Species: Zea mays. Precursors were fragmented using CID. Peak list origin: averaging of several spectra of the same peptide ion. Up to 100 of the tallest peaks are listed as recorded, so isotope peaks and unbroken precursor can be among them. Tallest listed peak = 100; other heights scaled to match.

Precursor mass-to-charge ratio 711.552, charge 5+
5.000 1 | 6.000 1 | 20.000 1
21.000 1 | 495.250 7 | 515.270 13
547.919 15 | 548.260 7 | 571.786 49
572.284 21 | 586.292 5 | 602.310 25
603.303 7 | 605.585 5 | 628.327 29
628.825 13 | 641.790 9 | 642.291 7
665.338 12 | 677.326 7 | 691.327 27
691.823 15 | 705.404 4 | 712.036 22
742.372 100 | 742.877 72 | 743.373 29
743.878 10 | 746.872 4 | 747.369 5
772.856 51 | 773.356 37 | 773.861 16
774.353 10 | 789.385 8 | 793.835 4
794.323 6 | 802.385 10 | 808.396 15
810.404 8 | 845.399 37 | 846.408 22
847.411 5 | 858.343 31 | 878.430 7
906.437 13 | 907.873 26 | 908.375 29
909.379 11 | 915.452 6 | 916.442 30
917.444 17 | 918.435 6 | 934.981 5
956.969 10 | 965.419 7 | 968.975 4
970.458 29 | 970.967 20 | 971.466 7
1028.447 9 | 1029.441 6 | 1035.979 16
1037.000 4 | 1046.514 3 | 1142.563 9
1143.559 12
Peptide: HHGLGQLETHGDVYPLGQMPMLPSGVHPQQHR (fairly confident)
Mods: none; Molecular formula: C155H237N49O44S2; Order taken from the database: H1-D12, L16-G17, P20-M21, P23-H27, P28-R32
Peak assignments: y(13)^3 (495.250) | b(15)^3 (547.919) | b(15)^3 13C (548.260) | y(10)^2 (571.786) | y(10)^2 13C (572.284) | y(11)^2 (628.327) | y(11)^2 13C (628.825) | b(12)^2 (641.790) | b(12)^2 13C (642.291) | y(5) (665.338) | b(13)^2 (691.327) | b(13)^2 13C (691.823) | y(13)^2 (742.372) | y(13)^2 13C (742.877) | y(13)^2 13C2 (743.373) | y(13)^2 13C3 (743.878) | b(14)^2 (772.856) | b(14)^2 13C (773.356) | b(14)^2 13C2 (773.861) | b(14)^2 13C3 (774.353) | b(17)^2 (906.437) | y(17)^2 (956.969) | b(18)^2 (970.458) | b(18)^2 13C (970.967) | b(18)^2 13C2 (971.466) | b(19)^2 (1035.979) | y(10) (1142.563) | y(10) 13C (1143.559)